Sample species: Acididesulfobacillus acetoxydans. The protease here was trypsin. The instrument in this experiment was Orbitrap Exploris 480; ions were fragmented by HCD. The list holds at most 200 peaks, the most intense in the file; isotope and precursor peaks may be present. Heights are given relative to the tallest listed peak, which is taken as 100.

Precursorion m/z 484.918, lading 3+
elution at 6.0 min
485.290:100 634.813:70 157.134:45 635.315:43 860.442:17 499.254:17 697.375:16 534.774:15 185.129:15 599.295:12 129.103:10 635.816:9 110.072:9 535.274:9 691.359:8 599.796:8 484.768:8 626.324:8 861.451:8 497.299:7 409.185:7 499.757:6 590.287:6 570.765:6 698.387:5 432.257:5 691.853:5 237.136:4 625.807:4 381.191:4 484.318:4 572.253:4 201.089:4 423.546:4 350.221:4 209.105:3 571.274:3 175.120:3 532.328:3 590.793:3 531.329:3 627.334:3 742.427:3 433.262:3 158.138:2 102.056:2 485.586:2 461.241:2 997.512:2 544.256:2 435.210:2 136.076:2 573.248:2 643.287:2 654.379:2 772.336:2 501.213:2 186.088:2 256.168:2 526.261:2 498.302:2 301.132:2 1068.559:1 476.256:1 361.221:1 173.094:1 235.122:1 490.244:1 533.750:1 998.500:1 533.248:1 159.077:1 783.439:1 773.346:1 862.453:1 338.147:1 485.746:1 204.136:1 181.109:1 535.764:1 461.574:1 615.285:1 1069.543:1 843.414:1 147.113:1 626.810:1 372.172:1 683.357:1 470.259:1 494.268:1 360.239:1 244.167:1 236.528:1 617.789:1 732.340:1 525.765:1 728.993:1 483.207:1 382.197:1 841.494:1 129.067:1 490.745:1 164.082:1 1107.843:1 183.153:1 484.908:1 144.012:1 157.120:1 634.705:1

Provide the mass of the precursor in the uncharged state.
The neutral mass is 1451.732 Da, from (m/z − 1.00728) × 3.

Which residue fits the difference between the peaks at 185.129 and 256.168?
The difference is 71.039, which corresponds to alanine (A), residue mass 71.037.

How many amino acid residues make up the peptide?
The peptide is 13 residues long.

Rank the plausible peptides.
  ALAEAHYAEHRGK (0.99)

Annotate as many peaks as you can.
y1 (147.113), y2 (204.136), y3 (360.239), y4 (497.299), y6 (697.375), y7 (860.442), y8 (997.512), y8 2+ (499.254), y9 (1068.559), y9 2+ (534.774), y10 2+ (599.295), y11 2+ (634.813), y11 3+ (423.546), y12 2+ (691.359), y12 3+ (461.241), b2 (185.129), b3 (256.168), y1-H2O (129.103), y7-NH3 (843.414), y8-H2O 2+ (490.244), y9-H2O 2+ (525.765), y9-NH3 2+ (526.261), y10-H2O 2+ (590.287), y11-H2O 2+ (625.807), a2 (157.134), int. AE-CO (173.094), int. AH-CO (181.109), int. AE (201.089), int. AH (209.105), int. HY (301.132), int. EAH (338.147), int. AEAH (409.185), int. EAHY (501.213), immonium E (102.056), immonium H (110.072), immonium Y (136.076), a2 13C (158.138), y12 3+ 13C (461.574), y8-H2O 2+ 13C (490.745), y4 13C (498.302), y8 2+ 13C (499.757), y9 2+ 13C (535.274), y10-H2O 2+ 13C (590.793), y10 2+ 13C (599.796), y11 2+ 13C (635.315), y11 2+ 13C2 (635.816), y7 13C (861.451), y7 13C2 (862.453)